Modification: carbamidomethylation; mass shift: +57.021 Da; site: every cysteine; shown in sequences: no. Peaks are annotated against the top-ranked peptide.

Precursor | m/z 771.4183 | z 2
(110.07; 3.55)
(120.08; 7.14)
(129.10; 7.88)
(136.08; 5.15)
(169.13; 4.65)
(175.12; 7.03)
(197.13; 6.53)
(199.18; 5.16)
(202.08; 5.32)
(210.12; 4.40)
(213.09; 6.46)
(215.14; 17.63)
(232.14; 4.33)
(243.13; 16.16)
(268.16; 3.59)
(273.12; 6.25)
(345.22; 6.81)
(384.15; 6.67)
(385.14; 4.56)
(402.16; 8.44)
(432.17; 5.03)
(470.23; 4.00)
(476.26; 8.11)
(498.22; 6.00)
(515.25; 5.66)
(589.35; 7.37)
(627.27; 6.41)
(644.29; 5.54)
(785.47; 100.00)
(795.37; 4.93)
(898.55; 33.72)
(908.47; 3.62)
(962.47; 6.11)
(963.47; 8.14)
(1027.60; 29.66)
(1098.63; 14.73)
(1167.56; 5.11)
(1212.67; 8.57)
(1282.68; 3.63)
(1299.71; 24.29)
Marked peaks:
m/z 169.13: int PV-CO
m/z 175.12: y1
m/z 197.13: int PV
m/z 202.08: int SN
m/z 215.14: a2
m/z 232.14: y2
m/z 243.13: b2
m/z 273.12: int SNA
m/z 345.22: y3
m/z 402.16: int ESNA
m/z 476.26: y4
m/z 498.22: b5-NH3
m/z 515.25: b5
m/z 589.35: y5
m/z 627.27: b6-NH3
m/z 644.29: b6
m/z 785.47: y7
m/z 898.55: y8
m/z 1027.60: y9
m/z 1098.63: y10
m/z 1212.67: y11
m/z 1282.68: y12-NH3
m/z 1299.71: y12
Proposed peptides:
- IESNAELPVLMLGR	99%
Calculated mass: 1540.8283 Da; Precursor mass error: -4.1 ppm; Protein: Serine protease HTRA4 (HTRA4, P83105); Precursor neutral mass: 1540.822 Da; Order not fixed by the main ion series: I1-E2, P8-V9

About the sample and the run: Taxon: Homo sapiens. Protein digestion was performed with trypsin. MS/MS fragmentation: HCD.